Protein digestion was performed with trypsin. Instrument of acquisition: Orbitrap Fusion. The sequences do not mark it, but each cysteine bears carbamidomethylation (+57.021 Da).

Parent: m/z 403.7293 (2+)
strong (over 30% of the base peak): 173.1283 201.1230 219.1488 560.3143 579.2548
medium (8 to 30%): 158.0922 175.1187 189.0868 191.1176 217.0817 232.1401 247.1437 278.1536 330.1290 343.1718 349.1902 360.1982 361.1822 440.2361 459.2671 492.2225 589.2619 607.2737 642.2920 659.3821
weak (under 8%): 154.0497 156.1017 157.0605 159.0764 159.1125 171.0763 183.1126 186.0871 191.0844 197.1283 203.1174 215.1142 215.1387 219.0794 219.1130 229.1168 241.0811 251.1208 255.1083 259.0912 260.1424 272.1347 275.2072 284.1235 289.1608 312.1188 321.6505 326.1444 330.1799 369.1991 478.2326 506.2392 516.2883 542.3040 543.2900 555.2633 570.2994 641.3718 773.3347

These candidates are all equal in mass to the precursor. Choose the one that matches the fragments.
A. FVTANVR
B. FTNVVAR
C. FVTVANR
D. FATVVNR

Option C. Number of matched b and y ions: 5 for A, 2 for B, 7 for C and 4 for D.

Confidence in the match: 0.99
Ions assigned:
560.3143: y5
219.1488: a2
175.1187: y1
360.1982: y3
459.2671: y4
247.1437: b2
343.1718: y3-NH3
659.3821: y6
158.0922: y1-NH3
272.1347: y2-NH3
543.2900: y5-NH3
641.3718: y6-H2O
542.3040: y5-H2O
330.1799: b3-H2O
289.1608: y2